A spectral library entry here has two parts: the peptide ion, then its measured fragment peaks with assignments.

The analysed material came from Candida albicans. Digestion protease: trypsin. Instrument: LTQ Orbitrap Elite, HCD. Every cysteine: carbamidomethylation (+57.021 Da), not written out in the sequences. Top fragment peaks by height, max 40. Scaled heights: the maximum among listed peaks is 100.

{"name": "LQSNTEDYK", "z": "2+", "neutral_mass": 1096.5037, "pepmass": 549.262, "peak_list": [[101.072, 5, "imm. Q"], [102.056, 7, "imm. E"], [110.072, 5], [127.087, 5], [129.103, 24, "y1-H2O"], [130.087, 10, "y1-NH3"], [131.119, 44], [136.076, 10, "imm. Y"], [138.907, 17], [140.904, 13], [147.114, 17, "y1"], [196.866, 47], [198.863, 72], [199.109, 6], [200.860, 17], [202.084, 6], [208.098, 9], [225.125, 14, "b2-NH3"], [227.104, 5], [242.152, 17, "b2"], [254.825, 38], [256.822, 100], [258.819, 47], [310.178, 33, "y2"], [314.782, 9], [315.205, 5], [316.775, 6], [346.126, 6, "internal TED"], [414.163, 4], [425.206, 10, "y3"], [483.715, 7, "y8-H2O++"], [529.195, 5], [530.178, 5], [547.206, 5], [554.246, 5, "y4"], [655.291, 5, "y5"], [769.338, 5, "y6"], [856.373, 47, "y7"], [967.409, 11, "y8-NH3"], [1073.385, 5]]}
Confidence: 0.99